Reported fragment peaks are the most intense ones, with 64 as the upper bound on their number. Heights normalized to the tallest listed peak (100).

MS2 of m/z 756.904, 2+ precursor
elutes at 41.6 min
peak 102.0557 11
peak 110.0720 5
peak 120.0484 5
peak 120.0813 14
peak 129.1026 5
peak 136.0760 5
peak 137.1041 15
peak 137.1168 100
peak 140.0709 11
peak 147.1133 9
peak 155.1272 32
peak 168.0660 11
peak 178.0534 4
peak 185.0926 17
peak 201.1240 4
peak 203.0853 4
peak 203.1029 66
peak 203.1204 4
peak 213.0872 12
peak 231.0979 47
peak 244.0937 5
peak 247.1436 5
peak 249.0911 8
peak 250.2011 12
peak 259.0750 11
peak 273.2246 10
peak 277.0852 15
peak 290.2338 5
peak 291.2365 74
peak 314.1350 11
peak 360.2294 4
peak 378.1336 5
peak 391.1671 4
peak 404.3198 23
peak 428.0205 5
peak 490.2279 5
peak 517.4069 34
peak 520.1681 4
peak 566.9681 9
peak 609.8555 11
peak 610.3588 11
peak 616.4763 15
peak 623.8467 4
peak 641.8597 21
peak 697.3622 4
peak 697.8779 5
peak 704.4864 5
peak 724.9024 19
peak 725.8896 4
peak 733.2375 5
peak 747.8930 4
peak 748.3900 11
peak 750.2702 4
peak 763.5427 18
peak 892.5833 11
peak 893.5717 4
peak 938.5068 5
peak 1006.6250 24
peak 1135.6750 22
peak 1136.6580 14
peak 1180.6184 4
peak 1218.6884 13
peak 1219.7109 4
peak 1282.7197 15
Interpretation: TEM[Oxidation]ENEFVLIK[Label:13C(6)15N(2)]K[Label:13C(6)15N(2)] (99%)
Elemental formula: C54[13C]12H109N11[15N]4O22S | Bond coverage: 10 of 11 | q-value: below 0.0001 | Protein match: Keratin, type II cytoskeletal 8 (KRT8, P05787) | Position in protein: 187-198 | Residues whose order the peaks leave open: T1-E2
Interpreted peaks: 102.0557 is immonium E, 120.0813 is immonium F, 137.1168 is y1-H2O, 155.1272 is y1, 203.1029 is a2, 213.0872 is b2-H2O, 231.0979 is b2, 244.0937 is internal EN, 247.1436 is internal FV, 249.0911 is internal EM[Oxidation]-CO, 250.2011 is internal IK[Label:13C(6)15N(2)], 259.0750 is internal EM[Oxidation]-H2O, 273.2246 is y2-H2O, 277.0852 is internal EM[Oxidation], 291.2365 is y2, 314.1350 is b3-CH4SO, 360.2294 is internal FVL, 378.1336 is b3, 404.3198 is y3, 490.2279 is internal NEFV, 517.4069 is y4, 520.1681 is internal EM[Oxidation]EN, 609.8555 is y10-CH4SO 2+, 610.3588 is y10-CH4SO 2+ isotope, 616.4763 is y5, 641.8597 is y10 2+, 697.3622 is y11-H2O 2+, 697.8779 is y11-NH3 2+, 724.9024 is p-CH4SO 2+, 733.2375 is b6-NH3, 747.8930 is p-H2O 2+, 748.3900 is p-NH3 2+, 750.2702 is b6, 763.5427 is y6, 892.5833 is y7, 1006.6250 is y8, 1135.6750 is y9, 1282.7197 is y10

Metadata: The sample: organism: Homo sapiens; hepatitis C virus; strain: Huh7.5; material: cell lysate streptavidin pull-down; extract: biotinylated proteins, streptavidin enrichment, in-gel trypsin digest. Digestion of the proteins employed trypsin. Fragment spectra were generated by HCD and measured on Q Exactive.